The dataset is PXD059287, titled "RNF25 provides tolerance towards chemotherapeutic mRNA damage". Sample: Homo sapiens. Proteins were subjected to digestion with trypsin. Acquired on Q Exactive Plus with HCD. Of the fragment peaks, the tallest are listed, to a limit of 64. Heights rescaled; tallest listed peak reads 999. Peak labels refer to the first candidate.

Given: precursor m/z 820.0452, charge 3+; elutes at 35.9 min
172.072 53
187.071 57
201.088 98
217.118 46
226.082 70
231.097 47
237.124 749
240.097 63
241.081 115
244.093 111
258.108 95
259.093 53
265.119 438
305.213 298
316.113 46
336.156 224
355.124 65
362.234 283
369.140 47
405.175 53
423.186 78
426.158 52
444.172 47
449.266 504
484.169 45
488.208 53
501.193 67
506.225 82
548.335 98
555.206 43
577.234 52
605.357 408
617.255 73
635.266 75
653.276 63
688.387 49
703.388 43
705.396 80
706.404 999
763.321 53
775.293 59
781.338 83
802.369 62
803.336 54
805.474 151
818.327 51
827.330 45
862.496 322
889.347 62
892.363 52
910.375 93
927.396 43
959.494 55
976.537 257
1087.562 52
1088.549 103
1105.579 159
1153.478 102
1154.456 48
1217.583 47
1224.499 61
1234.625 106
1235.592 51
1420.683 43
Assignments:
m/z 172.072: int(NG)
m/z 187.071: int(DA)
m/z 201.088: int(AE)
m/z 231.097: int(TE)
m/z 237.124: a2
m/z 240.097: int(EQ-H2O)
m/z 241.081: int(EE-H2O)
m/z 244.093: int(QD)
m/z 258.108: int(EQ)
m/z 259.093: int(EE)
m/z 265.119: b2
m/z 305.213: y3
m/z 316.113: int(DAE)
m/z 336.156: b3
m/z 362.234: y4
m/z 405.175: b4-H2O
m/z 423.186: b4
m/z 444.172: int(EQDA)
m/z 449.266: y5
m/z 501.193: int(QEQD)
m/z 506.225: b5-H2O
m/z 548.335: y6
m/z 605.357: y7
m/z 635.266: b6-H2O
m/z 653.276: b6
m/z 688.387: y8-H2O
m/z 706.404: y8
m/z 763.321: b7-H2O
m/z 781.338: b7
m/z 805.474: y9
m/z 862.496: y10
m/z 892.363: b8-H2O
m/z 910.375: b8
m/z 976.537: y11
m/z 1087.562: y12-H2O
m/z 1088.549: y12-NH3
m/z 1105.579: y12
m/z 1224.499: b11
m/z 1234.625: y13
m/z 1420.683: y15
What it could be:
1. TYASTEQEQDAEENGVTGVSGPGK[+4.0251] (confidence 0.99)
Formula: C100H152[2H]4N28O44
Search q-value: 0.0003
Stretches of unproven order: T1-Y2, T5-E6, D10-A11, P22-K24